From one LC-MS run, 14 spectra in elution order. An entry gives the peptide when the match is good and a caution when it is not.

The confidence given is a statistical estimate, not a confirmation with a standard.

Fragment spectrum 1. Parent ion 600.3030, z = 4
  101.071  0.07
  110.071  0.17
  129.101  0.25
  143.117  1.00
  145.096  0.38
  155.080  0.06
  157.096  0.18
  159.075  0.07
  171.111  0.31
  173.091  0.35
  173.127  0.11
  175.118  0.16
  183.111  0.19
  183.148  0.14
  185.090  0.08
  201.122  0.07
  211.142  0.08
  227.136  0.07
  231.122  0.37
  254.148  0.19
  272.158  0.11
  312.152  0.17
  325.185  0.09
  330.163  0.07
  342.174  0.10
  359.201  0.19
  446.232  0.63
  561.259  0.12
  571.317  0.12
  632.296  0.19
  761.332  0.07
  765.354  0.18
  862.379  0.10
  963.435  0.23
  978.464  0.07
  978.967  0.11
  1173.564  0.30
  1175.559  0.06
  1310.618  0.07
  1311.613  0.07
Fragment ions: 175.118 y1; 359.201 y3; 446.232 y4; 561.259 y5; 632.296 y6; 761.332 y7; 862.379 y8; 963.435 y9; 1173.564 y11; 1310.618 y12; 978.464 y19 2+; 171.111 b2; 272.158 b3; 342.174 y3-NH3; 254.148 b3-H2O; 325.185 b4-H2O; 143.117 a2; 129.101 internal VG-CO; 145.096 internal TA-CO; 155.080 internal TA-H2O; 157.096 internal VG; 159.075 internal GT; 173.091 internal TA; 173.127 internal VT-CO; 183.111 internal VT-H2O; 183.148 internal PL-CO; 185.090 internal SP; 201.122 internal VT; 211.142 internal PL; 110.071 imm(H); 978.967 y19 2+ isotope; 1311.613 y12 isotope
Best match: AVTAVGTGSNTKHPLTTEADSPSR at M+1
P(correct): 0.99
Modifications: none; Intensity explained: 85%; Backbone bonds with an ion: 13 of 23; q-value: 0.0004

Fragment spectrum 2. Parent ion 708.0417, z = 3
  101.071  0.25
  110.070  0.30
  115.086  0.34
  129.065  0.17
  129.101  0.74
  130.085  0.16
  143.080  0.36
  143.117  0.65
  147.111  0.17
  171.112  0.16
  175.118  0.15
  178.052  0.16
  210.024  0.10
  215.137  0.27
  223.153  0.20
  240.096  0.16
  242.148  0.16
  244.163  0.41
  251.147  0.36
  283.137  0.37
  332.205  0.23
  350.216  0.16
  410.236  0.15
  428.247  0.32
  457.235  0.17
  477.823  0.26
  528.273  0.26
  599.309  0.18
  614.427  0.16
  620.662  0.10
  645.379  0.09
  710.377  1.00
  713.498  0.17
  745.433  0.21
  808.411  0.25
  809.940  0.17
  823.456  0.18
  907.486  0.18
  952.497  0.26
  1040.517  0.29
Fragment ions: 147.111 y1; 244.163 y2; 428.247 y4; 710.377 y7; 823.456 y8; 952.497 y9; 143.080 b2; 457.235 b5; 528.273 b6; 599.309 b7; 129.101 y1-H2O; 130.085 y1-NH3; 410.236 y4-H2O; 115.086 a2; 283.137 internal PGQ; 101.071 imm(Q)
Best match: AAADKAAAQQQIEIPGQPSPK at M+3
P(correct): 0.98
Modifications: none; Intensity explained: 51%; Backbone bonds with an ion: 10 of 20; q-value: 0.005

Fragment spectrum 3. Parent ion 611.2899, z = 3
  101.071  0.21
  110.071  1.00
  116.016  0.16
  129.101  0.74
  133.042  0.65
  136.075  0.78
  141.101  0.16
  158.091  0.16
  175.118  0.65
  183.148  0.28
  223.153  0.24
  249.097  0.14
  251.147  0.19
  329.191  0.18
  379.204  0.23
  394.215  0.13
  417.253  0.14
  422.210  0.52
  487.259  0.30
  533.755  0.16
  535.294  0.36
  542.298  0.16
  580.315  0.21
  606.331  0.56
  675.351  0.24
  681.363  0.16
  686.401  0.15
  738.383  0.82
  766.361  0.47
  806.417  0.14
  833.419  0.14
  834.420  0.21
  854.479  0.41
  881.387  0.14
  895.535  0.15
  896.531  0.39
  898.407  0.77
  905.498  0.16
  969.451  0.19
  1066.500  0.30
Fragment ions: 175.118 y1; 417.253 y3; 580.315 y4; 681.363 y5; 738.383 y6; 898.407 y7; 969.451 y8; 1066.500 y9; 533.755 y9 2+; 422.210 b3; 535.294 b4; 606.331 b5; 766.361 b6; 158.091 y1-NH3; 881.387 y7-NH3; 129.101 a1; 394.215 a3; 223.153 internal HI-CO; 251.147 internal HI; 379.204 internal QHI; 101.071 imm(Q); 110.071 imm(H); 133.042 imm(C(cam)); 136.075 imm(Y)
Best match: (+43.01)-LQHIAC(+57.02)PAC(+57.02)GTYNKR
P(correct): 0.85
Modifications: carbamylation on the N-terminus, carbamidomethylation on C6 and carbamidomethylation on C9; Intensity explained: 74%; Backbone bonds with an ion: 11 of 14; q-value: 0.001

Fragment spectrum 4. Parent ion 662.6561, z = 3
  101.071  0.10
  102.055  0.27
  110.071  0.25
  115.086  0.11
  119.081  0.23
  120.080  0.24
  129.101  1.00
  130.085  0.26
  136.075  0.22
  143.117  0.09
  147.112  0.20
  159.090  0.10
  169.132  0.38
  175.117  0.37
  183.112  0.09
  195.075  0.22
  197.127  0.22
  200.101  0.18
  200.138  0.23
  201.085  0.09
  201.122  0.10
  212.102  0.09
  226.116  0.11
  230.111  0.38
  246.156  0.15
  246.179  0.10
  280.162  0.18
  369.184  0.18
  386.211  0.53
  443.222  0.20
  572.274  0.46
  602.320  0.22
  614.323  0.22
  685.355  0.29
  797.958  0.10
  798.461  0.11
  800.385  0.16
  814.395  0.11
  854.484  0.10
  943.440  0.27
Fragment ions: 175.117 y1; 572.274 y6; 800.385 y8; 386.211 b4; 614.323 b6; 685.355 b7; 814.395 b8; 943.440 b9; 369.184 b4-NH3; 212.102 internal PGG; 102.055 imm(E)
Best match: TRAGLDAEELEDLGEPGGR at M+1
P(correct): 0.90
Modifications: none; Intensity explained: 33%; Backbone bonds with an ion: 8 of 18; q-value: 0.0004

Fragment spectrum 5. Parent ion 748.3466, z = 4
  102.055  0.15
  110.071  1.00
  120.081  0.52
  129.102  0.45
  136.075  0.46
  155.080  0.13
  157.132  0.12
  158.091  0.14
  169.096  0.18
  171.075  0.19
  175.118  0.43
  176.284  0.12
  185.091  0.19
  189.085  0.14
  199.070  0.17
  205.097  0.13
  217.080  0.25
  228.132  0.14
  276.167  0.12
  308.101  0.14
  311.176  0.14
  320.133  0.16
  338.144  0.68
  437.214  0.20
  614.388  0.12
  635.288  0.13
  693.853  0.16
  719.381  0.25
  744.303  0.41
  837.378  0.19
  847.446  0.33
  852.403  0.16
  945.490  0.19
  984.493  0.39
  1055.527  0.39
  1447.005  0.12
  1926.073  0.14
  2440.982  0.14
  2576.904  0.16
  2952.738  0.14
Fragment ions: 175.118 y1; 276.167 y2; 719.381 y6; 847.446 y7; 984.493 y8; 1055.527 y9; 338.144 b3; 437.214 b4; 744.303 b6; 158.091 y1-NH3; 320.133 b3-H2O; 102.055 a1; 171.075 internal TS-H2O; 189.085 internal TS; 199.070 internal DT-H2O; 217.080 internal DT; 228.132 internal LN; 110.071 imm(H); 120.081 imm(F)
Best match: EAHVFC(+57.02)LNDTTSTESELAHQQALMTR at M+1
P(correct): 0.90
Modifications: carbamidomethylation on C6; Intensity explained: 62%; Backbone bonds with an ion: 9 of 25; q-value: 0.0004

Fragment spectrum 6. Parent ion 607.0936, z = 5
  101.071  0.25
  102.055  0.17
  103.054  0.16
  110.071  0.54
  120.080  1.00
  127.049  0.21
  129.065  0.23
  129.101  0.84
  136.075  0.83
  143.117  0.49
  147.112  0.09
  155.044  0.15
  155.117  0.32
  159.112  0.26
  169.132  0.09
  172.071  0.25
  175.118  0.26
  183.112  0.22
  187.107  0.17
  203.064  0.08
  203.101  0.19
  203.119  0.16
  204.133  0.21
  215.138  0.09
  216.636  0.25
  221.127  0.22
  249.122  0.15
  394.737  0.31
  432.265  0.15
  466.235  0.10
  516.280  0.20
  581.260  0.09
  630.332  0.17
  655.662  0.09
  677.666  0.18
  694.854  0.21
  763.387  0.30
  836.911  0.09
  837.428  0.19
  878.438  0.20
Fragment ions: 175.118 y1; 432.265 y3; 216.636 y3 2+; 394.737 y6 2+; 516.280 y8 2+; 630.332 y10 2+; 694.854 y11 2+; 763.387 y12 2+; 836.911 y13 2+; 172.071 b2; 155.044 b2-NH3; 215.138 internal LT; 221.127 internal TF-CO; 249.122 internal TF; 101.071 imm(Q); 102.055 imm(E); 110.071 imm(H); 120.080 imm(F); 136.075 imm(Y)
Best match: GNYTFGLTEQVM(+15.99)FHEIDQDKIDRTR at M+2
P(correct): 0.90
Modifications: oxidation on M12; Intensity explained: 55%; Backbone bonds with an ion: 9 of 24; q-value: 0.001

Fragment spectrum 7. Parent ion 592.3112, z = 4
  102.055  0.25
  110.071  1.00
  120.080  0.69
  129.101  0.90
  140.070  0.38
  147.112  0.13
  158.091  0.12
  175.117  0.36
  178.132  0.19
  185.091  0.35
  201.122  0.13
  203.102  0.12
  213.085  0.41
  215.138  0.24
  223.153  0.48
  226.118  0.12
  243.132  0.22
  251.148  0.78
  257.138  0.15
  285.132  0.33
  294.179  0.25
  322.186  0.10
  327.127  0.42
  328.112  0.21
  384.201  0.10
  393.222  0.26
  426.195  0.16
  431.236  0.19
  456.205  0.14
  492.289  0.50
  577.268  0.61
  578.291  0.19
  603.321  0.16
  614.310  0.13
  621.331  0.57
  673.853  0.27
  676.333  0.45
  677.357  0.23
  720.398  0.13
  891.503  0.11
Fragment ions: 147.112 y1; 294.179 y2; 431.236 y3; 891.503 y7; 673.853 y11 2+; 251.148 b2; 577.268 b5; 676.333 b6; 129.101 y1-H2O; 223.153 a2; 327.127 internal PDN; 328.112 internal PDD; 384.201 internal VFH; 426.195 internal PDNV; 456.205 internal PDDK; 102.055 imm(E); 110.071 imm(H); 120.080 imm(F)
Best match: HLPDNVLETPDDKTIVFHFK at M+1
P(correct): 0.90
Modifications: none; Intensity explained: 57%; Backbone bonds with an ion: 8 of 19; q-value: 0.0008

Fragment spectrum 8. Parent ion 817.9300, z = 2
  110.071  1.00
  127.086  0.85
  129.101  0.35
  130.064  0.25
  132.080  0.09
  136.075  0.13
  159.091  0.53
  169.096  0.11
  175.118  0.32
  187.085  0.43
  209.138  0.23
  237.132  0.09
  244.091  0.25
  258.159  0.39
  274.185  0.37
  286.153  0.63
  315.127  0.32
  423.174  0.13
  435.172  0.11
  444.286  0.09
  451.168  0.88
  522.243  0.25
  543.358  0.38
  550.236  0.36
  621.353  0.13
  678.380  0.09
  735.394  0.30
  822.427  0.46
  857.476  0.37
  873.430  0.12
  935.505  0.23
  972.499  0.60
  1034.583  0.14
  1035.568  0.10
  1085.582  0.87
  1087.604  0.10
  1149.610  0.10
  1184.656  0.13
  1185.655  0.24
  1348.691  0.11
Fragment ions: 621.353 y5; 678.380 y6; 735.394 y7; 822.427 y8; 935.505 y9; 1034.583 y10; 1149.610 y11; 1348.691 y13; 286.153 b2; 129.101 y1-H2O; 258.159 a2; 315.127 internal AQD; 136.075 imm(Y); 159.091 imm(W)
Best match: VWAQDVLSGGPTYLK at M+1
P(correct): 0.99
Modifications: none; Intensity explained: 31%; Backbone bonds with an ion: 8 of 14; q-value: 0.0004

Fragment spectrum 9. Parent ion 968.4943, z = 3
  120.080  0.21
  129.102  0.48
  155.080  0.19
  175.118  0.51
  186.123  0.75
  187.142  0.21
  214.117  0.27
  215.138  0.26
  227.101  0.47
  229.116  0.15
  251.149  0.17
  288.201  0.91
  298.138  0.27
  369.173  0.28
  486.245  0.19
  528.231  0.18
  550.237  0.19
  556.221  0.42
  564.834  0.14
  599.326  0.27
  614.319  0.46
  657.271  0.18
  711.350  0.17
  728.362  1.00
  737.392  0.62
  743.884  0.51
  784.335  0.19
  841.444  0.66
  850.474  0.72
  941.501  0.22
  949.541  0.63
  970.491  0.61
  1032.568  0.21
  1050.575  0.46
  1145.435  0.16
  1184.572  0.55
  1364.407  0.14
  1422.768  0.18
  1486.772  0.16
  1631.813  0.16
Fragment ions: 175.118 y1; 288.201 y2; 614.319 y5; 728.362 y6; 841.444 y7; 970.491 y8; 1184.572 y10; 251.149 b2; 737.392 b8; 850.474 b9; 949.541 b10; 1050.575 b11; 1032.568 b11-H2O; 227.101 internal PE; 229.116 internal ID; 298.138 internal PEA; 556.221 internal PEAEE
Best match: IHTSAAGVLVTPEAEEIDVEINPNDLR at M+1
P(correct): 0.90
Modifications: none; Intensity explained: 61%; Backbone bonds with an ion: 12 of 26; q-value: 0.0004

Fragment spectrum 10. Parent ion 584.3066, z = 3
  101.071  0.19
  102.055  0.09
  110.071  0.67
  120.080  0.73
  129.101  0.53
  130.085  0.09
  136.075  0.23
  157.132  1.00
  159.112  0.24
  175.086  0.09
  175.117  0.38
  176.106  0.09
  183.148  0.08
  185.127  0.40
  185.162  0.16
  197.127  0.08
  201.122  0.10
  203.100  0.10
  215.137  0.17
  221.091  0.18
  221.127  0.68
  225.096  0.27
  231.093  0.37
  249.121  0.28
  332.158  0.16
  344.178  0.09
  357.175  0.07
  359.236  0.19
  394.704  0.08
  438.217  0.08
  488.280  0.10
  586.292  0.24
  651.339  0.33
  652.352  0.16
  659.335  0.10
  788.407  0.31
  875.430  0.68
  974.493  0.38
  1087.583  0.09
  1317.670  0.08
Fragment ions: 175.117 y1; 359.236 y3; 488.280 y4; 651.339 y5; 788.407 y6; 394.704 y6 2+; 875.430 y7; 438.217 y7 2+; 974.493 y8; 1087.583 y9; 1317.670 y11; 659.335 y11 2+; 185.127 b2; 157.132 a2; 197.127 internal LT-H2O; 215.137 internal LT; 221.127 internal TF-CO; 225.096 internal SH; 249.121 internal TF; 344.178 internal TEL; 102.055 imm(E); 110.071 imm(H); 120.080 imm(F); 136.075 imm(Y)
Best match: ALTFTELVSHYELAR at M+1
P(correct): 0.99
Modifications: none; Intensity explained: 72%; Backbone bonds with an ion: 10 of 14; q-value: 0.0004

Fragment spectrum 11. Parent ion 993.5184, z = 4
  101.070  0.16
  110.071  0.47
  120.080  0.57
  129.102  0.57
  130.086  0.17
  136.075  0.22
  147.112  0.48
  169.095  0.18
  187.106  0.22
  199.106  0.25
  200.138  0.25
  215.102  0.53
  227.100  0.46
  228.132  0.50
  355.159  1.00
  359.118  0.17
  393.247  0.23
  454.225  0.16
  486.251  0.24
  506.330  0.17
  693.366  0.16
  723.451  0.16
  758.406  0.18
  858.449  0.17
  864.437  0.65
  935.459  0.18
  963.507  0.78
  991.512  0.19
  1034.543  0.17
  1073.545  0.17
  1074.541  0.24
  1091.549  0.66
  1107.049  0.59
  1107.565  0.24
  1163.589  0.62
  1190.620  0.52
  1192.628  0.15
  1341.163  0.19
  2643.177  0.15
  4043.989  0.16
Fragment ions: 147.112 y1; 393.247 y3; 506.330 y4; 864.437 y7; 963.507 y8; 1091.549 y9; 1190.620 y10; 215.102 b2; 1107.049 b20 2+; 1163.589 b21 2+; 129.102 y1-H2O; 130.086 y1-NH3; 1073.545 y9-H2O; 1074.541 y9-NH3; 187.106 a2; 199.106 internal PE-CO; 200.138 internal QV-CO; 227.100 internal PE; 228.132 internal QV; 355.159 internal PEQ; 359.118 internal NDE; 454.225 internal PEQV; 101.070 imm(Q); 110.071 imm(H); 120.080 imm(F)
Best match: VDEGIEGLVHISELAERHVEIPEQVVQVNDEIFVK at M+2
P(correct): 0.80
Also possible: VDEGIEGLVHISELAERHVEIPEQ(+0.98)VVQVNDEIFVK at M+1, probability 0.05
A deamidated peptide is hard to tell from a heavier isotope of the unmodified one.

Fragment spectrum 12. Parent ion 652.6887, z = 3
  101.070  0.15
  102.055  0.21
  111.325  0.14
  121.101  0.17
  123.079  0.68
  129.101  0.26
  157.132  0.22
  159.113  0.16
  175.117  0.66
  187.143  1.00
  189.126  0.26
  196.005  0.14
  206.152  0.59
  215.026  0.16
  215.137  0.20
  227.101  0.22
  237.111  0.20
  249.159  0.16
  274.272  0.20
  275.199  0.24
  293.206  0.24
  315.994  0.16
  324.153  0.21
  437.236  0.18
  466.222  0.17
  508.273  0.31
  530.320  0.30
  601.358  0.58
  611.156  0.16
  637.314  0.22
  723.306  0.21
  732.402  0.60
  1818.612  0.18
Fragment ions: 175.117 y1; 530.320 y4; 601.358 y5; 732.402 y6; 215.137 b2; 187.143 a2; 324.153 internal PPE; 437.236 internal LPPE; 508.273 internal PPEIA; 637.314 internal PPEIAE; 102.055 imm(E)
Best match: TLPPEIAESVSVMALIER at M+1
P(correct): 0.90
Modifications: none; Intensity explained: 47%; Backbone bonds with an ion: 5 of 17; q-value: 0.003

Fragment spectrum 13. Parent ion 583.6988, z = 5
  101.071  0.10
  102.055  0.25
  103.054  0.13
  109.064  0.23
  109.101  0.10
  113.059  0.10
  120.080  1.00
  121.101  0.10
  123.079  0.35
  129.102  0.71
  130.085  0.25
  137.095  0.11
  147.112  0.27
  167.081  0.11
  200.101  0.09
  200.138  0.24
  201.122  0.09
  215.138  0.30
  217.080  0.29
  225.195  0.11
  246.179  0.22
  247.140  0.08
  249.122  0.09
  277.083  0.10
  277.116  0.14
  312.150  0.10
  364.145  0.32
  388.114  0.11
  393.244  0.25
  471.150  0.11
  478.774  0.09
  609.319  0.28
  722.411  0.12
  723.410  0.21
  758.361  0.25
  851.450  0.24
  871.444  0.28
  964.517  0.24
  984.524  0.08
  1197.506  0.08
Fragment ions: 147.112 y1; 246.179 y2; 393.244 y3; 609.319 y5; 722.411 y6; 851.450 y7; 964.517 y8; 200.138 b2; 758.361 b7; 871.444 b8; 984.524 b9; 129.102 y1-H2O; 130.085 y1-NH3; 200.101 internal AQ; 201.122 internal LS; 215.138 internal TL; 217.080 internal SE; 247.140 internal FV; 249.122 internal FE-CO; 277.083 internal EM(+15.99); 277.116 internal FE; 364.145 internal SEF; 101.071 imm(Q); 102.055 imm(E); 120.080 imm(F); 723.410 y6 isotope
Best match: AKLSQDDLLAQFEEM(+15.99)TLIELSEFVK at M+1
P(correct): 0.90
Modifications: oxidation on M15; Intensity explained: 78%; Backbone bonds with an ion: 11 of 24; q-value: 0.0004

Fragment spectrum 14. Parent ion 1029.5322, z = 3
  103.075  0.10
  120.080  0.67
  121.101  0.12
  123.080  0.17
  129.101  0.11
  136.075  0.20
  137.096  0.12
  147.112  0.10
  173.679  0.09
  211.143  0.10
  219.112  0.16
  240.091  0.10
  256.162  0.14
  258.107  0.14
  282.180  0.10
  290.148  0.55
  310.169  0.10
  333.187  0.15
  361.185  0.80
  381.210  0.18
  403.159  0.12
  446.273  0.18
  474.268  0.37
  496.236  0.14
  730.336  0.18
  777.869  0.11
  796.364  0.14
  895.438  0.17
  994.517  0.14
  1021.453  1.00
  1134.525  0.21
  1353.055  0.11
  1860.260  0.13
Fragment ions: 147.112 y1; 381.210 y3; 496.236 y4; 730.336 y6; 1021.453 y9; 290.148 b3; 361.185 b4; 474.268 b5; 129.101 y1-H2O; 333.187 a4; 446.273 a5; 211.143 internal LP; 219.112 internal AF; 256.162 internal GVV; 258.107 internal AAD; 282.180 internal ALP; 120.080 imm(F); 136.075 imm(Y)
Best match: AAFALPLAEAADAGVVAEGLLLGAYSFDAYK at M+2
P(correct): 0.90
Modifications: none; Intensity explained: 73%; Backbone bonds with an ion: 8 of 30; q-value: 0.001

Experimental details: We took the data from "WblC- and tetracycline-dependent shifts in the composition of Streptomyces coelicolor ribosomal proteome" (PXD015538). Species of origin: Streptomyces coelicolor A3(2). The study tests whether the antibiotic-responsive transcription factor WblC (WhiB7) changes the protein composition of ribosomes during tetracycline stress in Streptomyces coelicolor. 70S ribosome fractions from untreated wild type, tetracycline-treated wild type and tetracycline-treated ΔwblC cells were compared by label-free quantitative proteomics. Recorded for this sample: strain: A3(2); material: 70S ribosome fraction; genotype: wblC deletion mutant; treatment: tetracycline; dose: 0.25 µg/ml; time: 2 h. The sample was digested using trypsin. Instrument: Q Exactive, HCD.